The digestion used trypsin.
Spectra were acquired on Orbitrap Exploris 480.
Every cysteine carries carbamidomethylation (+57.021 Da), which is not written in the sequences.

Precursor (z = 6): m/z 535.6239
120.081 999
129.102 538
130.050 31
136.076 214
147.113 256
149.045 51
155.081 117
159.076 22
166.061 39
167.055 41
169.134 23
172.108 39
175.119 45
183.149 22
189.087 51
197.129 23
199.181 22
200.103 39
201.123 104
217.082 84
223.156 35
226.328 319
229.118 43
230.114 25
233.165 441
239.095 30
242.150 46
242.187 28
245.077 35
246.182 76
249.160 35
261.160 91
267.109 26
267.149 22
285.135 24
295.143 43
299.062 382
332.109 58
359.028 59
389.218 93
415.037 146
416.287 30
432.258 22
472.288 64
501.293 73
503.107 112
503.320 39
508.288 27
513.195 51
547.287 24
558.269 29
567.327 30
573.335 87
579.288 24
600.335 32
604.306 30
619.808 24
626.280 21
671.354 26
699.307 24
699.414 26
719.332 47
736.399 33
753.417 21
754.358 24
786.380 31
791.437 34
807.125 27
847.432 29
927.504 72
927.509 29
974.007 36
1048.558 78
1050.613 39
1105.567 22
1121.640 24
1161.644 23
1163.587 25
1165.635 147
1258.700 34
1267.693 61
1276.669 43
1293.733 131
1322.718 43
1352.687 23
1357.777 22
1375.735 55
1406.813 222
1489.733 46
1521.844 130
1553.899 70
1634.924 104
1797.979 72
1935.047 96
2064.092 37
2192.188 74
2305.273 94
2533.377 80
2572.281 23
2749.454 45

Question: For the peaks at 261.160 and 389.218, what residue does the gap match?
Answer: Measured gap 128.058 versus residue mass 128.059: a match to glutamine (Q).

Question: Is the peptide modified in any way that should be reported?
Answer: No, none.

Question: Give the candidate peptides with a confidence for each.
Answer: FIQASEDLLKEHYIDLKDRPFFSGLVK
Posterior probability: 99%

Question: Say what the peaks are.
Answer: 120.08 -> imm. F, 129.10 -> y1-H2O, 136.08 -> imm. Y, 147.11 -> y1, 159.08 -> internal-AS, 172.11 -> internal-QA-CO, 189.09 -> internal-SE-CO, 200.10 -> internal-QA, 201.12 -> internal-DL-CO, 217.08 -> internal-SE, 229.12 -> internal-DL, 233.17 -> a2, 242.15 -> internal-IQ, 242.19 -> internal-LK, 245.08 -> internal-ED, 246.18 -> y2, 261.16 -> b2, 267.11 -> internal-EH, 267.15 -> internal-FF-CO, 295.14 -> internal-FF, 332.11 -> internal-SED, 389.22 -> b3, 416.29 -> y4, 503.32 -> y5, 508.29 -> internal-LKEH, 547.29 -> b5, 558.27 -> internal-KEHY, 1050.61 -> y9, 1165.64 -> y10, 1293.73 -> y11, 1322.72 -> y22-H2O²⁺, 1406.81 -> y12, 1521.84 -> y13, 1634.92 -> y14, 1797.98 -> y15, 1935.05 -> y16, 2064.09 -> y17, 2192.19 -> y18, 2305.27 -> y19, 2533.38 -> y21, 2749.45 -> y23

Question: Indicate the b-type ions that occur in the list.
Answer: b2, b3 and b5.